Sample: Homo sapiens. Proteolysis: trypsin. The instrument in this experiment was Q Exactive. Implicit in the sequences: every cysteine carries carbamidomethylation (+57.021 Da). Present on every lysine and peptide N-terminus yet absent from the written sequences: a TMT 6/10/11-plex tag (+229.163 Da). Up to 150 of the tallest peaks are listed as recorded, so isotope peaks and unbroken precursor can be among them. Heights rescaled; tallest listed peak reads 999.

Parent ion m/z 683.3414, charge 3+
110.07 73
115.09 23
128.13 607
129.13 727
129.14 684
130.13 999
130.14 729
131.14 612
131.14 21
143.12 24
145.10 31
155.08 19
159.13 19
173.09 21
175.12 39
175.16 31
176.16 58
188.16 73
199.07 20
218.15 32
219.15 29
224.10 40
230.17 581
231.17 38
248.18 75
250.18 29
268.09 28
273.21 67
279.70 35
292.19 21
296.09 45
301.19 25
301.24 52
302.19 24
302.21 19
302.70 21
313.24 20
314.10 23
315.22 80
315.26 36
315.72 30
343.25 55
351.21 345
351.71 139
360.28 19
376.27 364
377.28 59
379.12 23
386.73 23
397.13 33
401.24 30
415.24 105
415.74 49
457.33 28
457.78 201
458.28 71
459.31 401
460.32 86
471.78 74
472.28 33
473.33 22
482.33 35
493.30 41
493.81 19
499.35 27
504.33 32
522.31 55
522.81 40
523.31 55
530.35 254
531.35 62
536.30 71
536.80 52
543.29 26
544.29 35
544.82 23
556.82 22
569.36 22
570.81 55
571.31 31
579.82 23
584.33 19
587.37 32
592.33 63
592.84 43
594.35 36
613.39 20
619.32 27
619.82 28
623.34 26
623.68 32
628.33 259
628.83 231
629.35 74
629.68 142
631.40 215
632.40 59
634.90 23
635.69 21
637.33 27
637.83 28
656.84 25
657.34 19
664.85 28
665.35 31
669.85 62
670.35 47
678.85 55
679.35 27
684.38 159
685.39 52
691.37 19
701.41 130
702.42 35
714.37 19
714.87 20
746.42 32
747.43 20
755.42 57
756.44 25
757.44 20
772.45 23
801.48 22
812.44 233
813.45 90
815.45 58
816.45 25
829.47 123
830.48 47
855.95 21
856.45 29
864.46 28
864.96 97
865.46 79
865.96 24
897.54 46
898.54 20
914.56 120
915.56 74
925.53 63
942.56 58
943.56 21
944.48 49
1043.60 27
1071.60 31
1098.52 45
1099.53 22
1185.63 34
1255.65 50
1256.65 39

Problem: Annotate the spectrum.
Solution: y1 = 376.27 | y2 = 523.31 | y3 = 594.35 | b1 = 343.25 | b2++ = 250.18 | b4 = 701.41 | b4++ = 351.21 | b5 = 772.45 | b5++ = 386.73 | b6 = 829.47 | b6++ = 415.24 | b7 = 942.56 | b7++ = 471.78 | b8 = 1071.60 | b8++ = 536.30 | y2-CH4SO = 459.31 | y3-CH4SO = 530.35 | y4-CH4SO = 631.40 | y5-CH4SO = 746.42 | b2-NH3 = 482.33 | b3-NH3 = 569.36 | b5-NH3 = 755.42 | b6-NH3 = 812.44 | b7-NH3 = 925.53 | b9-H3PO4++ = 570.81 | b10-H3PO4 = 1255.65 | b10-H3PO4++ = 628.33 | b11-H3PO4++ = 678.85 | b12-H3PO4++ = 714.37 | a1 = 315.26 | a6 = 801.48 | a7 = 914.56 | a8 = 1043.60 | intact tag = 230.17 | reporter ion = 128.13 | reporter ion = 129.13 | reporter ion = 129.14 | reporter ion = 130.13 | reporter ion = 130.14 | reporter ion = 131.14 | reporter ion = 131.14 | intact tag M+1 = 231.17 | b4++ M+1 = 351.71 | y1 M+1 = 377.28 | b6++ M+1 = 415.74 | y2-CH4SO M+1 = 460.32 | b7++ M+1 = 472.28 | y3-CH4SO M+1 = 531.35 | b8++ M+1 = 536.80 | b9-H3PO4++ M+1 = 571.31 | b10-H3PO4++ M+1 = 628.83 | y4-CH4SO M+1 = 632.40 | b11-H3PO4++ M+1 = 679.35 | b4 M+1 = 702.42 | b12-H3PO4++ M+1 = 714.87 | y5-CH4SO M+1 = 747.43 | b6-NH3 M+1 = 813.45 | b6 M+1 = 830.48 | a7 M+1 = 915.56 | b7 M+1 = 943.56 | b10-H3PO4 M+1 = 1256.65

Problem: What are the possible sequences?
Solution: LRSDAGLES[+79.9663]DTAM[+15.9949]K
Conf.: 0.98

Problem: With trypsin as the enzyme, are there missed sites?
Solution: 1 (after R2).

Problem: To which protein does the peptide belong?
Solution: Nucleolar RNA helicase 2 (DDX21, Q9NR30), residues 5 to 18.

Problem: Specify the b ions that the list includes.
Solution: b1, b2, b4, b5, b6, b7 and b8.

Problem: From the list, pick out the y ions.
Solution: y1, y2 and y3.